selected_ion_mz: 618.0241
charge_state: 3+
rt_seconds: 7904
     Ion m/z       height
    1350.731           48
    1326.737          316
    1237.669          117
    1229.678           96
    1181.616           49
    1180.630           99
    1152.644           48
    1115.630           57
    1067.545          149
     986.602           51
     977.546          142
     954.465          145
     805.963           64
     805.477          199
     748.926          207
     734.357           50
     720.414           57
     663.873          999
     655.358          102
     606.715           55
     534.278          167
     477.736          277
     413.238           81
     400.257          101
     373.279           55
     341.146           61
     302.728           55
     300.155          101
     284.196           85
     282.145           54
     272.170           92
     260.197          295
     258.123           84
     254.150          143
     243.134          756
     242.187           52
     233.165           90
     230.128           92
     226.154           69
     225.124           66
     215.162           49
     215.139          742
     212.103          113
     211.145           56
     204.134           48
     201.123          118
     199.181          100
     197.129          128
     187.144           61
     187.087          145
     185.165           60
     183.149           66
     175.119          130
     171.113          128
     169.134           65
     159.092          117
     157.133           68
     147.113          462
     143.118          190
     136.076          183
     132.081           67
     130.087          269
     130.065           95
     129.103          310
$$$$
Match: IEIGLPNEQSRLEILK, 99%
PTMs: none
Calculated monoisotopic mass: 1851.0466 Da
Precursor error: +2.1 ppm
Cleavages seen: 12 of 15
Measured neutral mass: 1851.050 Da
Order not shown by the fragments: I1-E2, Q9-R11
Peaks accounted for:
* 129.103 = y1-H2O+
* 130.087 = y1-NH3+
* 143.118 = internal IG-CO
* 147.113 = y1+
* 171.113 = internal IG
* 183.149 = internal LP-CO
* 187.144 = y3++
* 211.145 = internal LP
* 212.103 = internal PN
* 215.139 = a2+
* 225.124 = b2-H2O+
* 242.187 = y2-H2O+
* 243.134 = b2+
* 260.197 = y2+
* 282.145 = internal EIG-H2O
* 284.196 = internal IGL
* 300.155 = internal EIG
* 341.146 = internal PNE
* 373.279 = y3+
* 413.238 = b4+
* 655.358 = y11-NH3++
* 663.873 = y11++
* 720.414 = y12++
* 748.926 = y13++
* 805.477 = y14++
* 986.602 = y8+
* 1115.630 = y9+
* 1229.678 = y10+
* 1237.669 = b11+
* 1326.737 = y11+
* 1350.731 = b12+

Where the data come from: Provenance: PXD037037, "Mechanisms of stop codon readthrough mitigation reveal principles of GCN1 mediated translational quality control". Species in the dataset: Caenorhabditis elegans and Homo sapiens. Enzyme used for proteolysis: trypsin. The peptide ions were fragmented by HCD; the mass spectrometer was Q Exactive HF.